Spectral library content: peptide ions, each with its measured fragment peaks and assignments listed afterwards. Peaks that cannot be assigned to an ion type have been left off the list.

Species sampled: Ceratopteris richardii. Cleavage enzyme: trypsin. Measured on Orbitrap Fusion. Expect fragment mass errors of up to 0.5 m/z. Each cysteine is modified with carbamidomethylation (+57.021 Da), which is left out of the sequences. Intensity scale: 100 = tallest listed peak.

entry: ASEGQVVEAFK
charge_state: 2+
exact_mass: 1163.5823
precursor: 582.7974
mz: [573.90,692.41,877.46,473.11,593.35,494.17,503.84,820.43,671.39,878.40,693.47,1018.52,1006.47,365.24,270.15]
rel: [100,38,24,20,19,18,17,16,14,14,12,12,12,10,9]
assignment: ["p-H2O^2","y6","y8","b5","y5","y4","y9^2","y7","b7","y8 M+1","y6 M+1","b10","y9","y3","b3-H2O"]
ID confidence: 0.99

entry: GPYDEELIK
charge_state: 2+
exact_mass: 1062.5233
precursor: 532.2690
mz: [523.35,746.16,909.18,917.16,910.15,747.17,631.21,433.03,373.13,918.16,502.19,317.99,804.15,892.21,690.95,632.19,786.24,805.21,899.21]
rel: [100,60,48,27,23,22,15,12,12,11,11,10,10,9,8,7,6,6,5]
assignment: ["p-H2O^2","y6","y7","b8","y7 M+1","y6 M+1","y5","b4","y3","b8 M+1","y4","b3","b7","y7-NH3","b6","y5 M+1","b7-H2O","b7 M+1","b8-H2O"]
ID confidence: 0.99

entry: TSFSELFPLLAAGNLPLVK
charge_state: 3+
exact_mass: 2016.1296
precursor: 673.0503
mz: [781.52,740.52,603.65,456.33,639.47,936.19,812.40,811.48,568.46,637.27,741.41,1022.43,915.38,683.40,794.29,1135.55,569.36,457.36,882.49,813.45,1136.67,795.24]
rel: [100,62,60,60,59,43,31,27,27,19,16,14,13,12,12,12,12,11,10,8,8,7]
assignment: ["b15^2","y7","y12^2 or b11^2","y4","b12^2","b18^2","b7","y8","b10^2","a6","y7 M+1","b9","y17^2","y6","b7-H2O","b10","y5","y4 M+1","y9","b7 M+1","b10 M+1","b7-H2O M+1"]
ID confidence: 0.99